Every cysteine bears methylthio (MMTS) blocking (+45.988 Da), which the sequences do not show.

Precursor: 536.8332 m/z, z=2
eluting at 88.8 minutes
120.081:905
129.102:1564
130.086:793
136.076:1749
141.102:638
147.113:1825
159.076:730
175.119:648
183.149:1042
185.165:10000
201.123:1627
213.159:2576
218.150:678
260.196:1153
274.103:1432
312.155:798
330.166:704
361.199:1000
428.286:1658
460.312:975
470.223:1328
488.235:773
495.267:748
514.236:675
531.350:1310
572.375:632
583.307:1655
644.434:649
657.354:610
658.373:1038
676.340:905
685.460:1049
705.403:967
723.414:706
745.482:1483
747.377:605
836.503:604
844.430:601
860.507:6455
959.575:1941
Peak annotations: {"147.113": "y1 +K", "260.196": "y2 +I", "460.312": "y4 +SL", "531.350": "y5 +A", "644.434": "y6 +I", "745.482": "y7 +T", "860.507": "y8 +D", "959.575": "y9 +V", "213.159": "b2 +IV", "129.102": "y1-18", "130.086": "y1-17", "185.165": "a2", "159.076": "int(AS)", "201.123": "int(SL)", "312.155": "int(DTI-18)", "330.166": "int(DTI)"}
First choice: IVDTIASLIK
Assignment confidence: 99%
Other possibilities: -
Modified residues: none | Molecular formula: C49H89N11O15 | Calculated monoisotopic mass: 1071.6540 Da | Mass error: -2.0 ppm | Intensity explained: 60% | Neutral mass: 1071.652 Da

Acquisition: The sample material stems from Marchantia polymorpha. Proteolysis: trypsin. Acquisition details: instrument Orbitrap Exploris 480, fragmentation HCD.